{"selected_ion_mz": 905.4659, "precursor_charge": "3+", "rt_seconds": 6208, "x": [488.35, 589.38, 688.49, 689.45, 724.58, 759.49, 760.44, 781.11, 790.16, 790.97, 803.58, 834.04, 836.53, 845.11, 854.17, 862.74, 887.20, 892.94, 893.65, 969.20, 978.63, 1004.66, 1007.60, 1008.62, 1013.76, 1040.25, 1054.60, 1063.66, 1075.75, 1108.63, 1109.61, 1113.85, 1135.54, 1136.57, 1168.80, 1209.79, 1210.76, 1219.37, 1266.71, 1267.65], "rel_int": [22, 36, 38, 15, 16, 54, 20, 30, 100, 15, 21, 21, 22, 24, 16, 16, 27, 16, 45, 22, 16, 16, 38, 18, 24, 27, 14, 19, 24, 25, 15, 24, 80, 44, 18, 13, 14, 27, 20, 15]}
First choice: YLTWASRQEPSQ[Deamidated]GTTTFAVTSILR
Certainty: 0.40
Other contenders: YLTWASRQ[Deamidated]EPSQGTTTFAVTSILR (prob. 0.40)
Same sequence; the site is what is uncertain.
Peak annotations, assuming the first:
488.35	y(4)
589.38	y(5)
688.49	y(6)
689.45	y(6)+i
759.49	y(7)
760.44	y(7)+i
790.16	y(15)^2
978.63	b(17)^2
1007.60	y(9)
1008.62	y(9)+i
1054.60	b(19)-H2O^2
1063.66	b(19)^2
1108.63	y(10)
1109.61	y(10)+i
1135.54	b(9)
1136.57	b(9)+i
1209.79	y(11)
1210.76	y(22)-H2O^2
1266.71	y(12)
1267.65	y(12)+i

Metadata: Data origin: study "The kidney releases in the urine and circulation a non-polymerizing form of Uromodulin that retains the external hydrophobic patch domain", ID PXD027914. The sample analysed here came from Homo sapiens. Conditions of this sample: method: Orbitrap Fusion Lumos, trypsin digest, CID. Digested with trypsin. Frag. method: CID. Fragment tolerance: 0.5 m/z.